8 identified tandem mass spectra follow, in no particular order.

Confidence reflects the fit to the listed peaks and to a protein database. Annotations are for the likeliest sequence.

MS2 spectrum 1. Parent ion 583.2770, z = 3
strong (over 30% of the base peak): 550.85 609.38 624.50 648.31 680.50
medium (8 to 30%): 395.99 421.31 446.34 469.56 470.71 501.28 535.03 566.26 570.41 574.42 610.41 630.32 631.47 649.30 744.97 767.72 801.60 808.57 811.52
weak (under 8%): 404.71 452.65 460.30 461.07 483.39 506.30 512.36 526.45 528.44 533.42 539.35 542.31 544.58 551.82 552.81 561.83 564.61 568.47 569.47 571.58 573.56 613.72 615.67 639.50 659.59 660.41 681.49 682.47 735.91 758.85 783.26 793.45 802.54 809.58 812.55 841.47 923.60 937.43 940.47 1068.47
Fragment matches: 395.99 y7-H2O^2, 446.34 y4, 469.56 y8^2, 470.71 b8^2, 501.28 b5, 535.03 b9^2, 550.85 y9^2, 570.41 b10^2, 609.38 y5, 610.41 y5 13C, 624.50 y10^2, 630.32 b6-H2O, 648.31 b6, 649.30 b6 13C, 680.50 y6, 681.49 y6 13C, 744.97 b13^2, 767.72 y13^2, 801.60 b14^2, 808.57 y7, 809.58 y7 13C, 811.52 b7, 812.55 b7 13C, 937.43 y8, 940.47 b8, 1068.47 b9
Peptide call: VDSQAFYEQAYDALK, 0.99
Chemical formula: C79H114N18O27
Monoisotopic mass: 1746.8101 Da
Matched intensity: 69%
Backbone bonds with an ion: 10 of 14

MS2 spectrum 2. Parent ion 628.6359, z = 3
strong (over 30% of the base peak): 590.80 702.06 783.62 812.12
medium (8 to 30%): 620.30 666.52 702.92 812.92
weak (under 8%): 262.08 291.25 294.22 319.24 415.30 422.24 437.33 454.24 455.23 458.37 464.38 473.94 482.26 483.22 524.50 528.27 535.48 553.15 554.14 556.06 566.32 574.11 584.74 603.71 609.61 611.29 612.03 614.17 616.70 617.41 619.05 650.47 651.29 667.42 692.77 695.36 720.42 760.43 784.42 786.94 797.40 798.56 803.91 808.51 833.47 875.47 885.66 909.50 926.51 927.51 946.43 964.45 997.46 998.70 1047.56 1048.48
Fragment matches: 262.08 b3, 291.25 a4, 319.24 b4, 454.24 a5, 482.26 b5, 483.22 b5 13C, 524.50 y9^2, 553.15 b6, 554.14 b6 13C, 590.80 y16^3, 666.52 y12^2, 702.06 y13^2, 783.62 y14^2, 812.12 y15^2, 885.66 y16^2, 1047.56 y9, 1048.48 y9 13C
Peptide call: GGFGYANAVTADTDHIFK, 0.99
Chemical formula: C85H122N22O27
Monoisotopic mass: 1882.8850 Da
Matched intensity: 71%
Backbone bonds with an ion: 6 of 17

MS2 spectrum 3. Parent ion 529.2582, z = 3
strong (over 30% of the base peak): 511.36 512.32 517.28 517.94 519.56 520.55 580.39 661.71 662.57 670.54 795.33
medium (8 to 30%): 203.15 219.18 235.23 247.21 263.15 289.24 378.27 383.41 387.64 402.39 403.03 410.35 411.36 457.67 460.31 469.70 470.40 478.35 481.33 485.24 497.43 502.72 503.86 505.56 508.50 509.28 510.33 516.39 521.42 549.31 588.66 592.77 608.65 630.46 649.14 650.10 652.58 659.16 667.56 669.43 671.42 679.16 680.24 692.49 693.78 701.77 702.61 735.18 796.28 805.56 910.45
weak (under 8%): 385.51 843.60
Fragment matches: 247.21 b2, 289.24 y2, 385.51 y3-NH3, 402.39 y3, 403.03 y7^2, 410.35 b3, 460.31 y8^2, 503.86 y9^2, 509.28 b4, 516.39 y4, 580.39 b5, 592.77 b11^2, 630.46 y5, 670.54 y12^2
Peptide call: VFYVASDSSNNLNR, 0.99
Chemical formula: C68H104N20O24
Monoisotopic mass: 1584.7532 Da
Matched intensity: 25%
Backbone bonds with an ion: 10 of 13

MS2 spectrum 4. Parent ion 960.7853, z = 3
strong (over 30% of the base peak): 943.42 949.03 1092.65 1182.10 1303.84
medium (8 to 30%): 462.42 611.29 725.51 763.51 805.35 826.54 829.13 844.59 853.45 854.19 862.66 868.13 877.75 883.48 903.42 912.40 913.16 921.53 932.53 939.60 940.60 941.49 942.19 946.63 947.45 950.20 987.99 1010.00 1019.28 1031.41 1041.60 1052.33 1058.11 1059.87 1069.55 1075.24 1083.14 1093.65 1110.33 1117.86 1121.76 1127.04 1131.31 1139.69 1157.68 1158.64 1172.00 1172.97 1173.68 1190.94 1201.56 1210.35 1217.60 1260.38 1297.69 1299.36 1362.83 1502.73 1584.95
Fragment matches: 462.42 y3, 611.29 b7-H2O, 763.51 y6, 805.35 y15^2, 826.54 b9-H2O, 844.59 b9, 862.66 y16^2, 912.40 y17^2, 939.60 b10-H2O, 946.63 y9-H2O, 947.45 y9-NH3, 1019.28 y19^2, 1031.41 b21^2, 1041.60 b11-NH3, 1059.87 b22^2, 1069.55 y20^2, 1092.65 y10, 1093.65 y10 13C, 1110.33 b23^2, 1139.69 b12-H2O, 1157.68 b12, 1190.94 y22^2, 1210.35 b25^2
Peptide call: ESAGGVQNTLTVDGGDTWQGSGTSLWTR, 0.90
Chemical formula: C121H186N36O46
Monoisotopic mass: 2879.3322 Da
Matched intensity: 34%
Backbone bonds with an ion: 11 of 27

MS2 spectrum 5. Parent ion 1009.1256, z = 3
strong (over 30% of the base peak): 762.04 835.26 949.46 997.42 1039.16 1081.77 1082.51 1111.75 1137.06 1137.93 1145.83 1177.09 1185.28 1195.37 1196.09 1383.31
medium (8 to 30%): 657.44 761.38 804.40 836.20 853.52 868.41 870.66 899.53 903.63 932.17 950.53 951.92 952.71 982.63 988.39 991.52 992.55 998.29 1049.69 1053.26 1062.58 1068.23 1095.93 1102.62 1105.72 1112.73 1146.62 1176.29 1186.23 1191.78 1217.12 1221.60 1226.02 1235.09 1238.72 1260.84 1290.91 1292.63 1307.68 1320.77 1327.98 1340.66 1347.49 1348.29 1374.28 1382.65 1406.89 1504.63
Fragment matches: 657.44 b5, 804.40 b6, 835.26 y7, 836.20 y7 13C, 853.52 b15^2, 949.46 y8, 950.53 y8 13C, 982.63 b17^2, 1039.16 b18^2, 1062.58 y9, 1068.23 y19^2, 1095.93 b19^2, 1111.75 y20^2, 1185.28 y21^2, 1217.12 b21^2, 1221.60 b10, 1290.91 b22^2, 1292.63 b11, 1320.77 y11, 1327.98 y23^2, 1347.49 b23^2, 1382.65 b24^2
Peptide call: NQEWVFSSDQAGDQIEEINNQM(+15.99)LASR, 0.90
Chemical formula: C126H193N37O48S
Monoisotopic mass: 3024.3519 Da
Matched intensity: 35%
Backbone bonds with an ion: 14 of 25

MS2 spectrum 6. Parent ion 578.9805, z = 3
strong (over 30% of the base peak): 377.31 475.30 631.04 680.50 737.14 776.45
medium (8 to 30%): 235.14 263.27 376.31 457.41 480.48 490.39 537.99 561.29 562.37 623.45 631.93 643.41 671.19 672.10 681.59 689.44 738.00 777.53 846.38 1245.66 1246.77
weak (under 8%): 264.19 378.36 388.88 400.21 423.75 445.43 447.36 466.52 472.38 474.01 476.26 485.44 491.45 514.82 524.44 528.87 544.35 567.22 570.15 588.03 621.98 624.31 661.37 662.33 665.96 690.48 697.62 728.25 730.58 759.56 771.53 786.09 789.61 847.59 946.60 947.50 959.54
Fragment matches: 235.14 a2, 263.27 b2, 376.31 b3, 377.31 y3, 378.36 y3 13C, 388.88 y7^2, 423.75 b8^2, 445.43 y8^2, 447.36 a4, 472.38 y4-H2O, 474.01 y9^2, 475.30 b4, 476.26 b4 13C, 480.48 b9^2, 490.39 y4, 491.45 y4 13C, 514.82 b10-H2O^2, 528.87 y10-H2O^2, 537.99 y10^2, 561.29 y5, 621.98 y12-H2O^2, 623.45 b12^2, 631.04 y12^2, 643.41 b6-H2O, 661.37 b6, 680.50 y13^2, 689.44 y6, 690.48 y6 13C, 730.58 b14^2, 737.14 y14^2, 771.53 b7-H2O, 776.45 y7, 777.53 y7 13C, 786.09 b15-H2O^2, 789.61 b7, 846.38 b8, 946.60 y9, 959.54 b9, 1245.66 b12
Peptide call: DFLVSVQGISQAITEK, 0.99
Chemical formula: C77H127N19O26
Monoisotopic mass: 1733.9200 Da
Matched intensity: 81%
Backbone bonds with an ion: 12 of 15

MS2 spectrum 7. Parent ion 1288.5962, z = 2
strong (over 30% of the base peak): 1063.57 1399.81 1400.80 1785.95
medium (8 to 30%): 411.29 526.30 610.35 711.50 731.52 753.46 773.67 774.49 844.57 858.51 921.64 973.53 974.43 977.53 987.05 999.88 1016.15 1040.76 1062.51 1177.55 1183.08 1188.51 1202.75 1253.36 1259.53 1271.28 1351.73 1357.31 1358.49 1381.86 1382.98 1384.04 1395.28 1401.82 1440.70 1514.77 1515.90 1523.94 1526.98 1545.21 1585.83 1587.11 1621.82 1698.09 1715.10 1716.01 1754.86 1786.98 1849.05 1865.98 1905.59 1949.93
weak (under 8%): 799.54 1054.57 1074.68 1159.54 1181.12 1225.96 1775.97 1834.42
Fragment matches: 610.35 b6-H2O, 711.50 y7, 774.49 b7-NH3, 844.57 b8-H2O, 921.64 y9-H2O, 973.53 b9-H2O, 1054.57 y10, 1062.51 b10, 1159.54 b11-H2O, 1177.55 b11, 1399.81 y13, 1400.80 y13 13C, 1514.77 y14, 1515.90 y14 13C, 1585.83 y15, 1785.95 y17, 1786.98 y17 13C, 1865.98 b17
Peptide call: EAQELGYAEADPTFDVEGIDAAHK, 0.90
Chemical formula: C112H166N28O42
Monoisotopic mass: 2575.1714 Da
Matched intensity: 40%
Backbone bonds with an ion: 6 of 23

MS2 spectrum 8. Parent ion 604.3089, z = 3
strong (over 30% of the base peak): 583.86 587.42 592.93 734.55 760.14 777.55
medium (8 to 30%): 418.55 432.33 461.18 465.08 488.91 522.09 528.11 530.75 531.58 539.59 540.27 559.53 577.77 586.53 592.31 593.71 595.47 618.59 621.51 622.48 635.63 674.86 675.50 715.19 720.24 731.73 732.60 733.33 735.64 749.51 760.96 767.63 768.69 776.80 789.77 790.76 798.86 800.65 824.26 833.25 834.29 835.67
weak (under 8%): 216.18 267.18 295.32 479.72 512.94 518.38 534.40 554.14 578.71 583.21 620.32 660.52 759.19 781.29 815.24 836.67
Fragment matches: 216.18 b2, 418.55 y7^2, 432.33 b4, 488.91 b9^2, 539.59 b10^2, 540.27 y9^2, 620.32 b6, 621.51 y5, 660.52 b12-H2O^2, 720.24 b13^2, 733.33 b7, 734.55 y6, 735.64 y6 13C, 776.80 b14^2, 798.86 y14^2, 833.25 b15^2, 835.67 y7, 836.67 y7 13C
Peptide call: SQDTSTLNETLM(+15.99)TLLK, 0.90
Chemical formula: C75H131N19O30S
Monoisotopic mass: 1809.9030 Da
Matched intensity: 22%
Backbone bonds with an ion: 10 of 15

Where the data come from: Species in the dataset: Bathymodiolus thermophilus and Bathymodiolus azoricus. Recorded for this sample: material: gill tissue. The digest was prepared with trypsin. Fragment masses are of low resolution, good to about 0.5 m/z.